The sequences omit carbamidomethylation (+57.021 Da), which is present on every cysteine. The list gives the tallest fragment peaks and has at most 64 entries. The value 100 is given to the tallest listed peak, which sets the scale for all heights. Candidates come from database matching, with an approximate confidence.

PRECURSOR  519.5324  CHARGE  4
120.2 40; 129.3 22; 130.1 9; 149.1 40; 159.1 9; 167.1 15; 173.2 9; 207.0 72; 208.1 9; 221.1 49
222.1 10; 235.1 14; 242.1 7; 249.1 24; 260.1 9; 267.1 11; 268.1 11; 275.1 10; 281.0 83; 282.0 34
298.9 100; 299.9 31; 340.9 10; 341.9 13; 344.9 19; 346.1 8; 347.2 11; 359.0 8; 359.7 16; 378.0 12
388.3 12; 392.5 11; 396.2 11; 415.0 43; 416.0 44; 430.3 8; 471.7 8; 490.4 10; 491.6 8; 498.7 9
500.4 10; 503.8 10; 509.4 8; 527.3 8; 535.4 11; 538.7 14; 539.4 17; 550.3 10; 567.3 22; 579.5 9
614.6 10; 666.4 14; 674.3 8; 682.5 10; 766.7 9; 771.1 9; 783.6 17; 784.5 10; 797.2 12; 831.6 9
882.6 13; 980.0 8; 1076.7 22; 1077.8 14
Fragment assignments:
y2: 275.1
y3: 388.3
y4: 535.4
y5: 682.5
y5(2+): 341.9
y6: 783.6
y6(2+): 392.5
y7: 882.6
y8(2+): 490.4
y9: 1076.7
y9(3+): 359.7
y13(2+): 797.2
y15(3+): 614.6
b2: 235.1
b4(2+): 242.1
b8(2+): 500.4
b13(2+): 771.1
a2: 207.0
immonium F: 120.2
y6 13C: 784.5
y9 13C: 1077.8
Peptide candidates: {"SFTFEMKQPPVTFFLKK": "almost certain"}
Modifications: none | Formula: C101H151N21O24S | Monoisotopic mass: 2074.0962 Da | Explained intensity: 29% | Protein's organism: Methylorubrum extorquens | Order not fixed by the main ion series: S1-F2, T3-F4, E5-Q8

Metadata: Species of origin: Methylorubrum extorquens PA1. The study examines how rare-earth elements such as La3+ regulate methanol dehydrogenases and other proteins in the phyllosphere bacterium Methylobacterium extorquens PA1. Proteomes of bacteria recovered from Arabidopsis thaliana leaves (in planta) were compared with those of bacteria grown on plates, and La3+-regulated proteins were identified in defined media. Sample conditions: strain: PA1; material: bacterial cells. The protein sample was treated with trypsin for digestion. Setup: Orbitrap Fusion, HCD. MS2 resolution: low (0.5 m/z tolerance).